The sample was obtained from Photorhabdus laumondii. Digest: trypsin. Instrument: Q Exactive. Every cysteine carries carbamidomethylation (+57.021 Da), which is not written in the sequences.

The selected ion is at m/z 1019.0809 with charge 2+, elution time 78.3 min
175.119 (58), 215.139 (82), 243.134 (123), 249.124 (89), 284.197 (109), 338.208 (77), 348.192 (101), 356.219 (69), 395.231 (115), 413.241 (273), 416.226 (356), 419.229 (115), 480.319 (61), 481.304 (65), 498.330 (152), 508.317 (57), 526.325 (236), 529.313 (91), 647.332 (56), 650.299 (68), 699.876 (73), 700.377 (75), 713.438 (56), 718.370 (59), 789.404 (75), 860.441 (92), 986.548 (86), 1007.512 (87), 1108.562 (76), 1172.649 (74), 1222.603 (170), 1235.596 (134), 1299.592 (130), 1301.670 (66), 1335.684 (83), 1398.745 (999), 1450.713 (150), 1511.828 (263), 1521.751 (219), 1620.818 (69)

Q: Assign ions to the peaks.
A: 175.119 = y1 +R, 416.226 = y4 +PGS, 529.313 = y5 +L, 713.438 = y7 +AL, 986.548 = y9 +CL, 1172.649 = y11 +SV, 1398.745 = y13 +PE, 699.876 = y13++, 1511.828 = y14 +L, 243.134 = b2 +EL, 356.219 = b3 +L, 413.241 = b4 +G, 526.325 = b5 +I, 338.208 = b3-H2O, 395.231 = b4-H2O, 508.317 = b5-H2O, 215.139 = a2, 498.330 = a5, 284.197 = LLG internal, 700.377 = y13++ isotope

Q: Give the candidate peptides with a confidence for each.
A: ELLGILPESVCLALLPGSR, 90%
Further peaks fit a co-eluting peptide: TFVAVADLNTFAAAAAAVCR, 2+, precursor 1020.02. Ions: 249.124 = b2, 348.192 = b3, 419.229 = b4, 647.332 = y6, 718.370 = y7, 789.404 = y8, 860.441 = y9, 1007.512 = y10, 1108.562 = y11, 1222.603 = y12, 1335.684 = y13, 1450.713 = y14, 1521.751 = y15, 1620.818 = y16